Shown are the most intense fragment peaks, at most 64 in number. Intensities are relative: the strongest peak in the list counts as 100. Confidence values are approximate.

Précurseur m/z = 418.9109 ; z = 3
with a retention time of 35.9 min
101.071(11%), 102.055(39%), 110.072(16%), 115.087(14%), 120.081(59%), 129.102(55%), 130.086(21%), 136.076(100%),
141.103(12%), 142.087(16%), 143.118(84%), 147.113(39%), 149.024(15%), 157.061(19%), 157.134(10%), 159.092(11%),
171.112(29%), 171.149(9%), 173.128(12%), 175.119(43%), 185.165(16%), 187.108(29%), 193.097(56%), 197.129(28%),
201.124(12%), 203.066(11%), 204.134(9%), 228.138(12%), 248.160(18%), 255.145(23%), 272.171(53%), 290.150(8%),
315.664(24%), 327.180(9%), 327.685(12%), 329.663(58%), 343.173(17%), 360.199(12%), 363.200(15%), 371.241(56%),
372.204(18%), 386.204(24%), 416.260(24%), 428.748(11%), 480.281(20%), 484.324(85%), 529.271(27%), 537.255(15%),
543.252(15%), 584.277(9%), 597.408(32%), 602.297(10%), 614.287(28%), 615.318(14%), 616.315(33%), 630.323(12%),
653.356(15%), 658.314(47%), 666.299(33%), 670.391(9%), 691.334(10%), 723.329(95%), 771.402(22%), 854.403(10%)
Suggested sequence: RGEK[Carboxymethyl]ELLVPR (fair)
Measured neutral mass: 1253.711 Da
Identified fragments:
175.119 → y1
272.171 → y2
371.241 → y3
484.324 → y4
597.408 → y5
343.173 → b3
529.271 → b4
658.314 → b5
329.663 → b5²⁺
771.402 → b6
386.204 → b6²⁺
255.145 → y2-NH3
630.323 → a5
102.055 → E immonium

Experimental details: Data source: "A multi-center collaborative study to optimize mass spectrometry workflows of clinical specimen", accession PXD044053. In terms of species, the sample is from Homo sapiens. The protein sample was treated with trypsin for digestion. Precursors were fragmented using HCD.